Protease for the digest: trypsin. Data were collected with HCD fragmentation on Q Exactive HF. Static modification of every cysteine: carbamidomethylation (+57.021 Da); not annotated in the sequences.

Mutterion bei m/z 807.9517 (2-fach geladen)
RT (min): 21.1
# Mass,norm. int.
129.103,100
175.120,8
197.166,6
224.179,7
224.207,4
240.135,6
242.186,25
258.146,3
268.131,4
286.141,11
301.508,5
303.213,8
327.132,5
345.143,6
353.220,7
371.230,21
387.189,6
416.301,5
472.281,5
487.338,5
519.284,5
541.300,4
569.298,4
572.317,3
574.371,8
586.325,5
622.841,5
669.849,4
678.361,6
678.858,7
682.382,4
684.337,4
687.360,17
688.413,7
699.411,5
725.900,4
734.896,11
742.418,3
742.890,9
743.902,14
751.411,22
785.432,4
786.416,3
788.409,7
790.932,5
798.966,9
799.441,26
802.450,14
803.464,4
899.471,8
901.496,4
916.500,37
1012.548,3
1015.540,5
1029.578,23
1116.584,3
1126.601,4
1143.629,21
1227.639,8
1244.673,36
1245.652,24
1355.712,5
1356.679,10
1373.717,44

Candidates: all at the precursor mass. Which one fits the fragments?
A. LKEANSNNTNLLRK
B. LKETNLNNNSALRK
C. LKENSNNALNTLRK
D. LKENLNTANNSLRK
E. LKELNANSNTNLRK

B
Matched b and y ions by option: 10 for A, 21 for B, 10 for C, 11 for D and 10 for E.

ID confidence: 99%
Annotation: 129.10 is y1-H2O; 224.18 is b2-H2O; 240.14 is internal KE-H2O; 242.19 is b2; 258.15 is internal KE; 303.21 is y2; 327.13 is internal ETN-H2O; 345.14 is internal ETN; 353.22 is b3-H2O; 371.23 is b3; 416.30 is y3; 472.28 is b4; 487.34 is y4; 569.30 is b5-NH3; 572.32 is y10^2; 574.37 is y5; 586.33 is b5; 622.84 is y11^2; 678.36 is y12-H2O^2; 678.86 is y12-NH3^2; 682.38 is b6-NH3; 687.36 is y12^2; 688.41 is y6; 699.41 is b6; 725.90 is b13-H2O^2; 734.90 is b13^2; 742.89 is y13-NH3^2; 751.41 is y13^2; 785.43 is y7-NH3; 799.44 is precursor-NH3^2; 802.45 is y7; 899.47 is y8-NH3; 916.50 is y8; 1012.55 is y9-NH3; 1029.58 is y9; 1126.60 is y10-NH3; 1143.63 is y10; 1227.64 is y11-NH3; 1244.67 is y11; 1355.71 is y12-H2O; 1356.68 is y12-NH3; 1373.72 is y12